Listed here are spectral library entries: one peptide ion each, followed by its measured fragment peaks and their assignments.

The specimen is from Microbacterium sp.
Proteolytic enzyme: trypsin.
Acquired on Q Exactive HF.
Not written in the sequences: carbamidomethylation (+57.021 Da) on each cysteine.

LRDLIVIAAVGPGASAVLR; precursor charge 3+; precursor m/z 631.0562
| 136.076 | 5 |
| 143.083 | 4 | = internal-AA
| 143.118 | 5 | = internal-AV-CO
| 155.081 | 20 | = internal-GP
| 171.112 | 4 | = internal-AV
| 171.149 | 6 |
| 173.129 | 7 |
| 175.119 | 36 | = y1
| 183.149 | 5 |
| 185.128 | 5 | = internal-IA
| 185.165 | 5 | = internal-IV-CO
| 197.129 | 5 |
| 201.124 | 4 |
| 212.102 | 7 | = internal-GPG
| 213.160 | 5 | = internal-IV
| 226.119 | 12 | = internal-PGA
| 271.174 | 5 | = y2-NH3
| 384.189 | 4 | = internal-PGASA
| 391.163 | 4 |
| 458.304 | 4 | = y4
| 545.340 | 25 | = y5
| 611.389 | 13 | = b5
| 616.378 | 12 | = y6
| 617.389 | 4 |
| 654.433 | 11 |
| 655.430 | 12 |
| 673.407 | 38 | = y7
| 674.401 | 14 |
| 682.441 | 5 |
| 710.458 | 61 | = b6
| 753.448 | 6 |
| 770.453 | 100 | = y8
| 781.493 | 18 |
| 795.533 | 6 |
| 810.451 | 4 | = y9-NH3
| 813.501 | 5 |
| 823.538 | 27 | = b7
| 827.476 | 98 | = y9
| 853.526 | 4 |
| 894.583 | 27 | = b8
| 926.545 | 19 | = y10
| 937.616 | 13 | = a9
| 965.615 | 60 | = b9
| 997.586 | 6 | = y11
| 1036.693 | 4 | = a10
| 1037.686 | 5 |
| 1064.681 | 13 | = b10
| 1065.673 | 14 |
| 1121.695 | 15 | = b11
Certainty: very high

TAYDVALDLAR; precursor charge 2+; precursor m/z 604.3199
| 84.045 | 7 |
| 86.097 | 84 | = imm(L/I)
| 101.071 | 11 |
| 110.071 | 8 |
| 120.081 | 11 |
| 129.102 | 22 |
| 130.087 | 7 |
| 136.076 | 100 | = imm(Y)
| 145.097 | 80 | = a2
| 173.092 | 62 | = b2
| 175.119 | 23 | = y1
| 199.179 | 8 |
| 279.098 | 11 | = internal-YD
| 359.240 | 24 | = y3
| 474.266 | 8 | = y4
| 587.351 | 13 | = y5
| 658.391 | 57 | = y6
| 757.458 | 33 | = y7
| 872.484 | 35 | = y8
| 1035.541 | 48 | = y9
Certainty: very high

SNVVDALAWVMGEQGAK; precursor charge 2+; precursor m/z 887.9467
| 129.103 | 10 | = y1-H2O
| 136.077 | 10 |
| 173.129 | 10 |
| 175.120 | 13 |
| 201.125 | 11 | = y2-NH3
| 202.083 | 100 | = b2
| 272.171 | 32 |
| 301.151 | 62 | = b3
| 302.490 | 16 |
| 316.152 | 16 |
| 589.299 | 11 | = y6
| 720.337 | 19 | = y7
| 819.406 | 19 | = y8
| 1005.484 | 44 | = y9
| 1041.543 | 11 |
| 1076.526 | 33 | = y10
| 1189.621 | 12 |
| 1375.663 | 20 | = y13
Certainty: very high